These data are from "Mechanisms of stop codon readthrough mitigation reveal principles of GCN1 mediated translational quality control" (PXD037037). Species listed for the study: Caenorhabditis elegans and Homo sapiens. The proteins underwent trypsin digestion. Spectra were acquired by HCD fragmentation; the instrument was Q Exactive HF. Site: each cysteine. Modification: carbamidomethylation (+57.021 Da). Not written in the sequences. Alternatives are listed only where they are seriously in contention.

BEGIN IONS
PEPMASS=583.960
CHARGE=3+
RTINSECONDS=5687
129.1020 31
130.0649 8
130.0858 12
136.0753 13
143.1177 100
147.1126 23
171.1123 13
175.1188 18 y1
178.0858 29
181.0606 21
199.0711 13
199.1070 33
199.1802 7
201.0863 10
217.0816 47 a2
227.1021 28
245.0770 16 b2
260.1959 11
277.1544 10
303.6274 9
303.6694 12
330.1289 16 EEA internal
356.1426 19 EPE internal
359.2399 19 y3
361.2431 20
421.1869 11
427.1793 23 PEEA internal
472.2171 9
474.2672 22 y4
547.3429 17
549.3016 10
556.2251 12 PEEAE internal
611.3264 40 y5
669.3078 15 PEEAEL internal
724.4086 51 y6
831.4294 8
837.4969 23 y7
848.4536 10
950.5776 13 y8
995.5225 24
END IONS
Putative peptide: DEPEEAELILHDALR
Chance of being right: 0.99
Other candidates: none
Modifications: none
Elemental formula: C75H120N20O28
Calculated mass: 1748.8581 Da
Bonds covered: 8 of 14
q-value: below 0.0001
Source protein: Tetratricopeptide repeat protein 19, mitochondrial (TTC19, Q6DKK2)
Position in protein: 110-124
Organism: Homo sapiens
Observed mass: 1748.858 Da
Residues the ladder does not order: D1-E2, P3-E7, A13-L14